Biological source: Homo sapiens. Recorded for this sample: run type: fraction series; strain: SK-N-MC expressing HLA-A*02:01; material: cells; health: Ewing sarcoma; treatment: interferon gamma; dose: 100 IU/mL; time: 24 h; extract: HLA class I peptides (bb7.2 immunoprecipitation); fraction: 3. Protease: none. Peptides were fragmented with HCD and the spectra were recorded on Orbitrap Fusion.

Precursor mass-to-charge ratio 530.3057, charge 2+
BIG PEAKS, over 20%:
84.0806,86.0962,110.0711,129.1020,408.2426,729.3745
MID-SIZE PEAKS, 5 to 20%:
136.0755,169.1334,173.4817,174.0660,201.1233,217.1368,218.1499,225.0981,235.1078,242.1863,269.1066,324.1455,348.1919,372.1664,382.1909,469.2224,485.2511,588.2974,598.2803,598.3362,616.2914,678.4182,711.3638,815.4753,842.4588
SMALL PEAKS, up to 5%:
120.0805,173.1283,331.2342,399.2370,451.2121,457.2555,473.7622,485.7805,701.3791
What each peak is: 84.0806 [immonium K-NH3], 86.0962 [immonium L/I], 110.0711 [immonium H], 120.0805 [immonium F], 201.1233 [y2-NH3], 217.1368 [a2], 218.1499 [y2], 225.0981 [internal HS], 235.1078 [internal SF], 242.1863 [internal LK], 269.1066 [internal MH], 331.2342 [y3], 348.1919 [internal SFI], 372.1664 [internal HSF], 382.1909 [b3], 399.2370 [y7-H2O 2+], 408.2426 [y7 2+], 451.2121 [b4-H2O], 469.2224 [b4], 473.7622 [y8 2+], 485.2511 [internal HSFI], 485.7805 [b8 2+], 588.2974 [a5], 598.2803 [b5-H2O], 616.2914 [b5], 678.4182 [y6], 701.3791 [a6], 711.3638 [b6-H2O], 729.3745 [b6], 815.4753 [y7], 842.4588 [b7]
ID: LMHSFILKA
Conf.: 99%
Theoretical neutral mass: 1058.5947 Da
Precursor error: +2.1 ppm
Matched intensity: 71%
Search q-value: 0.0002
Source protein: Dynein light chain roadblock-type 1 (DYNLRB1, Q9NP97)
Position in protein: 45-53
Species: Homo sapiens